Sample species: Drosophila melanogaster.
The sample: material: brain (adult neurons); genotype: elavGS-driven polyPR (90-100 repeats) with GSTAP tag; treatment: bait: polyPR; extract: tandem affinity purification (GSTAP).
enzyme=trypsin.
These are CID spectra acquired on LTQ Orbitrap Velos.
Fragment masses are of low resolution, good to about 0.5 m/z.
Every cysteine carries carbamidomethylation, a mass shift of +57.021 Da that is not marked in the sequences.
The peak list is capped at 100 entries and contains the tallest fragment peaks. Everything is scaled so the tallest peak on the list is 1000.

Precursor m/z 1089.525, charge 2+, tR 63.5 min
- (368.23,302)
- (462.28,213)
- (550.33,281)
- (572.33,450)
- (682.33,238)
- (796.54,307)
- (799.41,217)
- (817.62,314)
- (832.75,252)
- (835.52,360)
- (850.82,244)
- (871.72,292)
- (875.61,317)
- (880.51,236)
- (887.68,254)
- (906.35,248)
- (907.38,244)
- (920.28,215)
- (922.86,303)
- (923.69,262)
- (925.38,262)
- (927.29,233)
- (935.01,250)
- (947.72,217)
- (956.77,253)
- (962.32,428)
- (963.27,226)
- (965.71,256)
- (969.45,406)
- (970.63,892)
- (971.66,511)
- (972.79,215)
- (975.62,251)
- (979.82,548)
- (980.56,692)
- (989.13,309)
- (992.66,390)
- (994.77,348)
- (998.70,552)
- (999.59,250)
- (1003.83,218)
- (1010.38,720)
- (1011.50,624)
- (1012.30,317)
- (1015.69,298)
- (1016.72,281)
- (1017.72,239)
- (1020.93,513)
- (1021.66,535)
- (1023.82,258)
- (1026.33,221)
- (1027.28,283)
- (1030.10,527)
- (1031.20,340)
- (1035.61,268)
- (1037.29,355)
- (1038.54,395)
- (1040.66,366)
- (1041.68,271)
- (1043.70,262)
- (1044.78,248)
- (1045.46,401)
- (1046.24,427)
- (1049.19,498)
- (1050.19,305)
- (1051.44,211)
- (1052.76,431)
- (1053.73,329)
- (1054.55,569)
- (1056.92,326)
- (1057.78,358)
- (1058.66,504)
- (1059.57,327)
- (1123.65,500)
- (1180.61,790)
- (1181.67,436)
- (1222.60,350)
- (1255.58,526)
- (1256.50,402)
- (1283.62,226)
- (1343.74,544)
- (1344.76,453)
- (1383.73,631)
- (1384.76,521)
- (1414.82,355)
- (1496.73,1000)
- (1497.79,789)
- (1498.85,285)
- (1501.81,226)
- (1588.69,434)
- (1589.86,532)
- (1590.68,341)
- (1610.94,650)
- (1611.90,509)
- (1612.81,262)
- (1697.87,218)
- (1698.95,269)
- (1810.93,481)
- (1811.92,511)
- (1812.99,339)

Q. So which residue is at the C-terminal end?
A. T, threonine.

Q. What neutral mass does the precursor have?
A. Take the m/z, subtract 1.00728, multiply what remains by 2, and you get 2177.035 Da.

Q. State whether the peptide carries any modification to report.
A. Yes, the peptide has oxidation on M19.

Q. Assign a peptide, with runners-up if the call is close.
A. {"GGGFATVSSAYKEQLNSLM(ox)TT": "confident, 99%"}

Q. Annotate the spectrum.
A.
* 1496.73 = b_15
* 1180.61 = y_10
* 1497.79 = b_15 13C
* 1610.94 = b_16
* 1383.73 = b_14
* 998.70 = b_11
* 1343.74 = y_11
* 1589.86 = y_14 13C
* 1255.58 = b_13
* 1384.76 = b_14 13C
* 1811.92 = b_18 13C
* 1611.90 = b_16 13C
* 1810.93 = b_18
* 1344.76 = y_11 13C
* 572.33 = b_7-H2O
* 1181.67 = y_10 13C
* 1588.69 = y_14
* 1052.76 = y_9
* 1256.50 = b_13 13C
* 835.52 = b_10
* 1414.82 = y_12
* 1053.73 = y_9 13C
* 368.23 = y_3
* 550.33 = y_5-H2O
* 1698.95 = b_17 13C
* 1035.61 = y_9-NH3
* 999.59 = b_11 13C
* 906.35 = y_8-NH3 or b_18++
* 682.33 = y_6
* 1501.81 = y_13
* 1697.87 = b_17

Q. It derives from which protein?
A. Myosin heavy chain, muscle (Mhc, P05661), residues 642 to 662; the same sequence is also encoded elsewhere (other genes: 2).